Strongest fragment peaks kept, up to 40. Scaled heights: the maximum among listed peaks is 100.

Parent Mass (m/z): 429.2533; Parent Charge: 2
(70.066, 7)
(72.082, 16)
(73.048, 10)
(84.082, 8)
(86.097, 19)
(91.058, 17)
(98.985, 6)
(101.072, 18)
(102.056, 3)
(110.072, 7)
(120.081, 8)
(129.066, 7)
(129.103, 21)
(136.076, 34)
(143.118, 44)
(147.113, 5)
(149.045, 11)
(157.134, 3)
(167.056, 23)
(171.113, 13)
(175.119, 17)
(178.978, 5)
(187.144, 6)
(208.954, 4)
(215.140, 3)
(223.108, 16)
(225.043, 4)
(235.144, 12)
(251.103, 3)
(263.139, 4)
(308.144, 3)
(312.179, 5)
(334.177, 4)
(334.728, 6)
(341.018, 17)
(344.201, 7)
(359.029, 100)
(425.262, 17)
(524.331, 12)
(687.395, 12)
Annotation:
72.082 → immonium V
86.097 → immonium L/I
110.072 → immonium H
136.076 → immonium Y
143.118 → a2
171.113 → b2
175.119 → y1
312.179 → y2
334.177 → b3
344.201 → y5(2+)
425.262 → y3
524.331 → y4
687.395 → y5
Proposed peptide: AVYVLHR (very strong, 98%)
Mods: none
Precursor mass error: +0.1 ppm
Share of listed intensity explained: 39%
Bond coverage: 5 of 6
Organism: Ectocarpus siliculosus
Order not shown by the fragments: A1-V2

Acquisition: organism=Ectocarpus siliculosus. Recorded for this sample: strain: Ec32; material: histones from isolated nuclei; extract: acid-extracted histones, SDS-PAGE gel band, protease digest. The protease used was trypsin. Acquisition details: instrument Q Exactive HF-X, fragmentation HCD.